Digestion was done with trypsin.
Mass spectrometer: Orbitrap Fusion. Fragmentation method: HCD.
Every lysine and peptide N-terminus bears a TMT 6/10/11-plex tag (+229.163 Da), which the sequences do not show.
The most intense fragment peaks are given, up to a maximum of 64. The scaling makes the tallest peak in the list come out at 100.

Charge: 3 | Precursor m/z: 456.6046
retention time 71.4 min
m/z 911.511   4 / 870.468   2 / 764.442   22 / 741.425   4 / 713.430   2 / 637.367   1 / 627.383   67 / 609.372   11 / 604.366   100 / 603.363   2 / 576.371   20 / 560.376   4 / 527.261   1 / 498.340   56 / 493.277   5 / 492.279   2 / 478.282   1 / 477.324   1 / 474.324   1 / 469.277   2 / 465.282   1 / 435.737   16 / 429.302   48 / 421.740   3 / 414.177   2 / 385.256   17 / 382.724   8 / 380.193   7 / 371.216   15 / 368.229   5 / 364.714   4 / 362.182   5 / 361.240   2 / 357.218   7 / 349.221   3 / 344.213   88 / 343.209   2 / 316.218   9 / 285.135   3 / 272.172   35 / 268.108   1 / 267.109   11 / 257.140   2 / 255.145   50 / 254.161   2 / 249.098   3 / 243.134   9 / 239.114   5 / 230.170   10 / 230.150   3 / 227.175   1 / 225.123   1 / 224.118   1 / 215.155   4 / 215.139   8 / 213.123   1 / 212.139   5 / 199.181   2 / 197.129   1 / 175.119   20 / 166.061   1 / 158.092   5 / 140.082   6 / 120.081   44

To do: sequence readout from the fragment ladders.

Precursor record: m/z 456.6046 | charge 3+ | neutral mass 1366.792 Da.

With water plus a proton (19.018) as the starting point, the y ladder from the C-terminus reads:
y1 175.119: +156.101 = R
y2 272.172: +97.053 = P
y3 385.256: +113.084 = L/I
y4 498.340: +113.084 = L/I
y5 627.383: +129.043 = E
y6 764.442: +137.059 = H
y7 911.511: +147.069 = F
Going from the last y ion to the whole peptide (MH+): 456.29 = perhaps A + R, or L/I + N, or Q + V, after taking off the terminal +229.16 (order unknown)

b ladder from the N-terminus, baseline proton = 1.007:
b1 344.213: +343.206 = N with the terminal +229.16
b3 604.366: +260.153 = perhaps F + L/I (order unknown)
b4 741.425: +137.059 = H
b5 870.468: +129.043 = E

Given the precursor mass, the b ion at 344.213 and the y ion at 911.511 break bonds that are 113.08 apart: L/I

The match is the peptide NIFHEIIPR. Its calculated mass is 1366.792 Da. The mass differences alone cannot distinguish L from I.

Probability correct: 0.99
Identified fragments:
- b3, 604.37
- b1, 344.21
- y5, 627.38
- y4, 498.34
- y2-NH3, 255.15
- a2, 429.30
- F immonium, 120.08
- y2, 272.17
- y6, 764.44
- y1, 175.12
- a3, 576.37
- y3, 385.26
- b5²⁺, 435.74
- b4²⁺, 371.22
- y5-H2O, 609.37
- HE internal, 267.11
- cleaved tag, 230.17
- a1, 316.22
- EI internal, 243.13
- y6²⁺, 382.72
- EI-CO internal, 215.14
- HEI internal, 380.19
- y1-NH3, 158.09
- HEI-H2O internal, 362.18
- y3-NH3, 368.23
- HE-CO internal, 239.11
- HEII internal, 493.28
- y7, 911.51
- b4, 741.43
- HE-H2O internal, 249.10
- FH internal, 285.14
- y2-H2O, 254.16
- FHE internal, 414.18
- II-CO internal, 199.18
- FH-CO internal, 257.14
- a4, 713.43
- b6²⁺, 492.28
- b5, 870.47
- EI-H2O internal, 225.12
- II internal, 227.18
- IFHE internal, 527.26